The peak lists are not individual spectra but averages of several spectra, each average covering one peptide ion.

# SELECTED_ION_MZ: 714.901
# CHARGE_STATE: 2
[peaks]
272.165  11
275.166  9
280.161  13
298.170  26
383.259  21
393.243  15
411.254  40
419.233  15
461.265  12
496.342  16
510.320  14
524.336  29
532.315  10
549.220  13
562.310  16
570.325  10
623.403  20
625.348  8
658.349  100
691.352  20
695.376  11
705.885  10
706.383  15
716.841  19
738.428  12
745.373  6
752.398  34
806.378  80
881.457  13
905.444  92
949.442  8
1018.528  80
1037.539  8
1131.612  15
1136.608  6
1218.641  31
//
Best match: LPSILVDETSVQK
Est. probability: 0.99
Modifications: none
Calculated mass: 1427.7872 Da
Intensity explained: 83%
Bond coverage: 10 of 12
Order not shown by the fragments: S10-V11, Q12-K13
Interpreted peaks: 275.166: y2; 461.265: y4; 562.310: y5; 691.352: y6; 806.378: y7; 905.444: y8; 1018.528: y9; 1131.612: y10; 1218.641: y11; 658.349: y12(2+); 298.170: b3; 411.254: b4; 524.336: b5; 623.403: b6; 738.428: b7; 280.161: b3-H2O; 393.243: b4-H2O; 1037.539: b10-H2O; 1136.608: b11-H2O; 383.259: a4; 496.342: a5; 705.885: precursor-H2O(2+); 706.383: precursor-NH3(2+); 510.320: internal-PSILV; 625.348: internal-PSILVD

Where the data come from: The sample was taken from Zea mays. The peptide ions were fragmented by CID.